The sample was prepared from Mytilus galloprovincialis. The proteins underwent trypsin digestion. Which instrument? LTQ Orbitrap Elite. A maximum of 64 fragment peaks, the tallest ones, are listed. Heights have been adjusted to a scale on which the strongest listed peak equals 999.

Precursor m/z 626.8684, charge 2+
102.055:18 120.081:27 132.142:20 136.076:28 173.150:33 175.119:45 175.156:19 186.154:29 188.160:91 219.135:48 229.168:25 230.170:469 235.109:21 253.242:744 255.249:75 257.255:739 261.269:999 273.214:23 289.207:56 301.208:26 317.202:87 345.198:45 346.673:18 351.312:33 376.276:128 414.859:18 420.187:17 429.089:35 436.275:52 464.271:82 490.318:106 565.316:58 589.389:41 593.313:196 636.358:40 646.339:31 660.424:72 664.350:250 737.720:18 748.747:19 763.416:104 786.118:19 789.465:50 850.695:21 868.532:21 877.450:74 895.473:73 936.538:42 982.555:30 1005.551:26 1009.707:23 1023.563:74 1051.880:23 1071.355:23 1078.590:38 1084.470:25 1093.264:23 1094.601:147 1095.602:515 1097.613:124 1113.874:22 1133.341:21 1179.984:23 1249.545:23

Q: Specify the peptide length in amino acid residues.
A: 7 residues.

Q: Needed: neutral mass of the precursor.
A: 1251.722 Da, which is the difference m/z − 1.00728 multiplied by 2.

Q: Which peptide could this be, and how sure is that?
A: (tmt)-SFEAVNK(tmt) [99%]

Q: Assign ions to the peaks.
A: 102.055 imm. E, 120.081 imm. F, 230.170 cleaved tag, 289.207 a1+, 317.202 b1+, 376.276 y1+, 436.275 a2+, 464.271 b2+, 490.318 y2+, 565.316 a3+, 589.389 y3+, 593.313 b3+, 636.358 a4+, 646.339 b4-H2O+, 660.424 y4+, 664.350 b4+, 763.416 b5+, 789.465 y5+, 936.538 y6+

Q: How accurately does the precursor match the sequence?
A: Compared with the calculated m/z (626.8687), the error amounts to -0.5 ppm.

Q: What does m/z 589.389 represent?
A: You are looking at y3+ at m/z 589.389, which corresponds to the last 3 residues (VNK), charge 1+.

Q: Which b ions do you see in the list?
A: b1, b2, b3, b4 and b5.

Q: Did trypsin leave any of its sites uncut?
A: No, none.